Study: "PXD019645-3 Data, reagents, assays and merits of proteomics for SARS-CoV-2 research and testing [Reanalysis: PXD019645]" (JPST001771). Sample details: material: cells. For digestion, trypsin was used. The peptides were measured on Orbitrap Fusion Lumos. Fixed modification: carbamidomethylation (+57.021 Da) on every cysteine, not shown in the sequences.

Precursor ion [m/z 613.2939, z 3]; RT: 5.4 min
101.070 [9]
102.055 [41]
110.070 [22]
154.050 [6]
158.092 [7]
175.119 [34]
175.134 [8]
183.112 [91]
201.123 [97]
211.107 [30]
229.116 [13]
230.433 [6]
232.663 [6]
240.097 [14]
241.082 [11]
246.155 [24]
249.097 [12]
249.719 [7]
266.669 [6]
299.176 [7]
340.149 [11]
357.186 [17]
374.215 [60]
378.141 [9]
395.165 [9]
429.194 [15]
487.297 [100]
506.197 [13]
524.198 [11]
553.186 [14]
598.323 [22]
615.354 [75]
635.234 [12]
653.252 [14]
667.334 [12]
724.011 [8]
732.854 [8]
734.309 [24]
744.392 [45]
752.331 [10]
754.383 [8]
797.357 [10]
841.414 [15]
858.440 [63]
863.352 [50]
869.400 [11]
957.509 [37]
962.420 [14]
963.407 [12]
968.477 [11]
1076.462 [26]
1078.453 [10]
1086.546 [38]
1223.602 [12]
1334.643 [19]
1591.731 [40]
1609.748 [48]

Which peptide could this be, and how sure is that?
#1 EVEEQHEVNEQLQAR	0.99

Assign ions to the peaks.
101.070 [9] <imm. Q>
102.055 [41] <a_1>
110.070 [22] <imm. H>
154.050 [6] <?>
158.092 [7] <y_1-NH3>
175.119 [34] <y_1>
175.134 [8] <?>
183.112 [91] <?>
201.123 [97] <a_2>
211.107 [30] <b_2-H2O>
229.116 [13] <b_2>
230.433 [6] <?>
232.663 [6] <?>
240.097 [14] <?>
241.082 [11] <?>
246.155 [24] <y_2>
249.097 [12] <?>
249.719 [7] <?>
266.669 [6] <?>
299.176 [7] <?>
340.149 [11] <b_3-H2O>
357.186 [17] <y_3-NH3>
374.215 [60] <y_3>
378.141 [9] <?>
395.165 [9] <int. EQH>
429.194 [15] <?>
487.297 [100] <y_4>
506.197 [13] <?>
524.198 [11] <?>
553.186 [14] <?>
598.323 [22] <y_5-NH3>
615.354 [75] <y_5>
635.234 [12] <?>
653.252 [14] <?>
667.334 [12] <y_11-H2O^2+>
724.011 [8] <?>
732.854 [8] <?>
734.309 [24] <b_6-H2O>
744.392 [45] <y_6>
752.331 [10] <?>
754.383 [8] <?>
797.357 [10] <?>
841.414 [15] <y_7-NH3>
858.440 [63] <y_7>
863.352 [50] <b_7-H2O>
869.400 [11] <?>
957.509 [37] <y_8>
962.420 [14] <b_8-H2O>
963.407 [12] <b_8-NH3>
968.477 [11] <?>
1076.462 [26] <b_9-H2O>
1078.453 [10] <?>
1086.546 [38] <y_9>
1223.602 [12] <y_10>
1334.643 [19] <y_11-NH3>
1591.731 [40] <y_13-H2O>
1609.748 [48] <y_13>

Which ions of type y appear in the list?
y1, y2, y3, y4, y5, y6, y7, y8, y9, y10 and y13.

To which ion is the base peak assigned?
The ion observed at m/z 487.297 is y_4. It represents the last 4 residues (LQAR), charge 1+.